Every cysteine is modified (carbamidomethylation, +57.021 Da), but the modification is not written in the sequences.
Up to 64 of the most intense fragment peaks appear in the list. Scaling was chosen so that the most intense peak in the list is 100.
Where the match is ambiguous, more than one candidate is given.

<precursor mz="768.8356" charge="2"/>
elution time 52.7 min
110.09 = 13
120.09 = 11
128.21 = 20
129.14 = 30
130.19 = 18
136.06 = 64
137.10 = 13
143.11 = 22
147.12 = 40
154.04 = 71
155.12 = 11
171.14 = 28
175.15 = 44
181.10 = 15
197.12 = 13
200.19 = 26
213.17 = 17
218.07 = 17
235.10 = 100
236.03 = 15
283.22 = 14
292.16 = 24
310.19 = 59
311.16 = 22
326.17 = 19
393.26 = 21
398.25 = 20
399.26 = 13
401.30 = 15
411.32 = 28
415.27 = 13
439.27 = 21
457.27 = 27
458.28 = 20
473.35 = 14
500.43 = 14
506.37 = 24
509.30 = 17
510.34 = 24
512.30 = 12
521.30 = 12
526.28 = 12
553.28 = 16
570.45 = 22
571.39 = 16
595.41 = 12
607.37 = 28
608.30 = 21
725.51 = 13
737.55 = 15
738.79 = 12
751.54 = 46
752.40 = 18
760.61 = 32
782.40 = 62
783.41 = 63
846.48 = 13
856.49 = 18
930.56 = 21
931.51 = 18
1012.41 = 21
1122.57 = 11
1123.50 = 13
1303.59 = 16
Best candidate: SM[+15.9949]YQNDPDLFYK, firm
PTMs: oxidation on M2
Chemical formula: C69H97N15O23S
Monoisotopic mass: 1535.6602 Da
Explained intensity: 36%
Bond coverage: 8 of 11
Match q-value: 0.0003
Source protein: 5' nucleotidase, deoxy (Pyrimidine), cytosolic type C protein (NT5C) (SPN3US_0248, G5DEZ1)
Species: Salmonella phage
Peak identities:
120.09,imm. F
129.14,y1-H2O
136.06,imm. Y
147.12,y1
235.10,b2
292.16,y2-H2O
310.19,y2
398.25,b3
439.27,y3-H2O
457.27,y3
506.37,y8++
526.28,b4
553.28,y4-NH3
570.45,y4 or y9++
725.51,y11++
782.40,y6
1122.57,y9-NH3

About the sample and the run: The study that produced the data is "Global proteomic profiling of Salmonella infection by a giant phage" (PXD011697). The biological source of the sample is Salmonella phage SPN3US. The sample: material: cells; medium: M9CA medium with glucose. Cleaved with trypsin. Run on Orbitrap Fusion Lumos. Fragment m/z values are accurate only to about 0.5.